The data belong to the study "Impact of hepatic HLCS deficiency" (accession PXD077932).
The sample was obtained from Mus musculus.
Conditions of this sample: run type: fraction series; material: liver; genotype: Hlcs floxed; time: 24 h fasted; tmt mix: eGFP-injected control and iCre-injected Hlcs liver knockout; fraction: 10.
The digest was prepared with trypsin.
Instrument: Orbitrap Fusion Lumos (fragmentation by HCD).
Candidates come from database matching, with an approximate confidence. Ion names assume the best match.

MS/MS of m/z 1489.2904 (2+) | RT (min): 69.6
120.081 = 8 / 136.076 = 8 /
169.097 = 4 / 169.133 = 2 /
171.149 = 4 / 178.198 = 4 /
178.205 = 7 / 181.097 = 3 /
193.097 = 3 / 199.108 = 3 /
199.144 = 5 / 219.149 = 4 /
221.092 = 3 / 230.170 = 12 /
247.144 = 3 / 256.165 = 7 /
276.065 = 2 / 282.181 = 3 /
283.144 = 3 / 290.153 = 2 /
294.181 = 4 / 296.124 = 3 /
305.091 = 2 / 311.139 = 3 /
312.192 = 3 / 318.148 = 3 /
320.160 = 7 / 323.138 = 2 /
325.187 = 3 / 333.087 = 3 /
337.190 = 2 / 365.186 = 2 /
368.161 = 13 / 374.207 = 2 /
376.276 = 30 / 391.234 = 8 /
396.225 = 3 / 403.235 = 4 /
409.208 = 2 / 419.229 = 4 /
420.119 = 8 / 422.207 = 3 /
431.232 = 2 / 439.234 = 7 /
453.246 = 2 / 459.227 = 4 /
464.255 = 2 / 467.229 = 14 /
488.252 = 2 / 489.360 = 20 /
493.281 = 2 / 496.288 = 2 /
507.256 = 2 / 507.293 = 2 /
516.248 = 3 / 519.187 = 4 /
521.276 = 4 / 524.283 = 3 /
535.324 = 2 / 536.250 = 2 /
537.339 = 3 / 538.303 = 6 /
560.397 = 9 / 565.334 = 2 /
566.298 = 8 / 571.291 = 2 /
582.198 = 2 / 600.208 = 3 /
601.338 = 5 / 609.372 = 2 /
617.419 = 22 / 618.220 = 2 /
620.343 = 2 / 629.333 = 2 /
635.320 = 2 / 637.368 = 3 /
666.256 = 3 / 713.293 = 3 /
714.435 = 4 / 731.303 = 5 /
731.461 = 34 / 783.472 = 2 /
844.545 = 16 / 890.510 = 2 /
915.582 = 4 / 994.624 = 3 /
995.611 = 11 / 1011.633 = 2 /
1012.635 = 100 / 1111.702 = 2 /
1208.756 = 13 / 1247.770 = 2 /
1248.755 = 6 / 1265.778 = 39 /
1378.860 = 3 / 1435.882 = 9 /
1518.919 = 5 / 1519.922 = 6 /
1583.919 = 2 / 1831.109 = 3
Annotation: 376.276 y1 +K[+229.1629], 489.360 y2 +L, 560.397 y3 +A, 617.419 y4 +G, 731.461 y5 +N, 844.545 y6 +I, 915.582 y7 +A, 1012.635 y8 +P, 1111.702 y9 +V, 1208.756 y10 +P, 1265.778 y11 +G, 1378.860 y12 +I, 1435.882 y13 +G, 199.144 b2 +VV, 256.165 b3 +G, 419.229 b4 +Y, 566.298 b5 +F, 714.435 y5-NH3, 995.611 y8-NH3, 1248.755 y11-NH3, 1518.919 y14-CH4SO, 890.510 y16-NH3^2+, 171.149 a2, 391.234 a4, 538.303 a5, 169.097 int PA, 181.097 int PT-H2O, 193.097 int GY-CO, 199.108 int PT, 219.149 int FV-CO, 221.092 int GY, 247.144 int FV, 276.065 int C[+57.0215]D, 282.181 int PAI, 283.144 int YF-CO, 294.181 int PVP, 305.091 int SGC[+57.0215], 311.139 int YF, 312.192 int PTI, 318.148 int IM[+15.9949]G, 320.160 int VGY, 325.187 int GIGP, 333.087 int GC[+57.0215]D, 368.161 int GYF, 396.225 int PAIN, 420.119 int SGC[+57.0215]D, 431.232 int IM[+15.9949]GI, 453.246 int PAING, 459.227 int PTIM[+15.9949], 467.229 int VGYF, 516.248 int PTIM[+15.9949]G, 524.283 int PAINGA, 629.333 int PTIM[+15.9949]GI, 120.081 Imm-F, 136.076 Imm-Y, 230.170 intact tag, 1519.922 y14-CH4SO iso1
Leading candidate: VVGYFVSGC[+57.0215]DPTIM[+15.9949]GIGPVPAINGALK[+229.1629], very strong
Modified residues: carbamidomethylation on C9, oxidation on M14 and a TMT 6/10/11-plex tag on K27 | Chemical formula: C132[13C]4H218N31[15N]O38S2 | Calculated monoisotopic mass: 2976.5656 Da | Mass error: +0.2 ppm | Bonds covered: 17 of 26 | Protein: 3-ketoacyl-CoA thiolase, mitochondrial (Acaa2, Q8BWT1) | Organism: Mus musculus | Measured neutral mass: 2976.566 Da | Stretches of unproven order: V6-M14